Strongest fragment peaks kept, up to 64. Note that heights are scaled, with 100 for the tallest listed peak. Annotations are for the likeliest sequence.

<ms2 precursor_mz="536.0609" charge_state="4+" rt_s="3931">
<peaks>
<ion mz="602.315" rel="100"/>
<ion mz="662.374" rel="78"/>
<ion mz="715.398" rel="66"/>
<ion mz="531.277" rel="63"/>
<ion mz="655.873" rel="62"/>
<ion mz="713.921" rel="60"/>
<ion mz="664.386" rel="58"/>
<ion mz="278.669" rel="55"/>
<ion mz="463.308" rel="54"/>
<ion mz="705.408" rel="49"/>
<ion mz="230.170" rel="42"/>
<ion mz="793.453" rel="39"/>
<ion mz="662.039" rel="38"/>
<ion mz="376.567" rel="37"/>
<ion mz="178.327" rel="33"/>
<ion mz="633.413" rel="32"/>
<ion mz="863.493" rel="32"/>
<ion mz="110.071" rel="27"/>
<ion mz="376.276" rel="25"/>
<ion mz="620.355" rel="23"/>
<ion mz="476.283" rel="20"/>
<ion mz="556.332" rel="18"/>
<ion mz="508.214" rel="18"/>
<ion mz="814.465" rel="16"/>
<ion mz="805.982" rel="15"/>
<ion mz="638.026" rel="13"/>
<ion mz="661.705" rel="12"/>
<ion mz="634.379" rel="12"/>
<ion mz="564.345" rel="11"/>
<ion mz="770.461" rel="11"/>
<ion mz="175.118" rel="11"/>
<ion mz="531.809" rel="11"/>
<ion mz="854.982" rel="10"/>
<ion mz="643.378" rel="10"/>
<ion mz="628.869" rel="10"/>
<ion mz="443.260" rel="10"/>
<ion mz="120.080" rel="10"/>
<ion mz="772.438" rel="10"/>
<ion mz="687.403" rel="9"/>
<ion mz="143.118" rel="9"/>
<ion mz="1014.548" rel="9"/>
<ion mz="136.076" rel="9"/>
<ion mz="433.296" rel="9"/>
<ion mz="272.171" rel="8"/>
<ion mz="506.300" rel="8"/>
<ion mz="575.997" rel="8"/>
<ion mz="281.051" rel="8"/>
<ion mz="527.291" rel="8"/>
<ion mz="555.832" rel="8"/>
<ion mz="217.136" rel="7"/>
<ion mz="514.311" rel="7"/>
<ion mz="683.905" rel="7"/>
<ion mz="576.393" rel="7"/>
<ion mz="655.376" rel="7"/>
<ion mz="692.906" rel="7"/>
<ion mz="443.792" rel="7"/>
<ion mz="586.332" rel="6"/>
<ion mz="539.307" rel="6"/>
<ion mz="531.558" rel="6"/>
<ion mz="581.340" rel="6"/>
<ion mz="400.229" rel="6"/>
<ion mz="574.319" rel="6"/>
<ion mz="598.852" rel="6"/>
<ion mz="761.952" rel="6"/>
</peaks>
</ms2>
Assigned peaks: 175.12 = y1 +R, 272.17 = y2 +P, 400.23 = y3 +Q, 556.33 = y4 +R, 278.67 = y4^2, 564.35 = y7^2 +VK[TMT6plex]D, 376.57 = y7^3, 628.87 = y8^2 +E, 664.39 = y9^2 +A, 443.26 = y9^3, 713.92 = y10^2 +V, 476.28 = y10^3, 770.46 = y11^2 +I, 805.98 = y12^2 +A, 863.49 = y13^2 +D, 576.00 = y13^3, 531.28 = b2 +[TMT6plex]-WD, 602.32 = b3 +A, 715.40 = b4 +I, 814.47 = b5 +V, 1014.55 = b7 +AE, 793.45 = b10^2 +VK[TMT6plex]D, 581.34 = b11^3 +R, 539.31 = y4-NH3, 506.30 = y6-NH3^2, 555.83 = y7-NH3^2, 620.36 = y8-NH3^2, 655.38 = y9-H2O^2, 655.87 = y9-NH3^2, 705.41 = y10-NH3^2, 761.95 = y11-NH3^2, 854.98 = y13-NH3^2, 574.32 = a3, 687.40 = a4, 531.56 = precursor-H2O^4, 531.81 = precursor-NH3^4, 230.17 = intact tag
Interpretation: [TMT6plex]-WDAIVAEVK[TMT6plex]DRQPR, probability 0.99
Modifications: a TMT 6/10/11-plex tag on the N-terminus and a TMT 6/10/11-plex tag on K9
Formula: C90[13C]8H159N25[15N]2O26
Monoisotopic mass: 2140.2159 Da
Explained intensity: 66%
Bond coverage: 11 of 13
Protein: Utrophin (UTRN, P46939)
Location: 2065-2078
Protein's organism: Homo sapiens
Order not shown by the fragments: V8-D10

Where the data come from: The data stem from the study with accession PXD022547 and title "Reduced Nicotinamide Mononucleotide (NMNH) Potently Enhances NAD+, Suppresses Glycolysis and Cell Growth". The sample was taken from Homo sapiens. Sample conditions: material: cultured cells. Proteins were proteolysed with trypsin. Mass spectrometer Orbitrap Fusion Lumos, fragmentation HCD.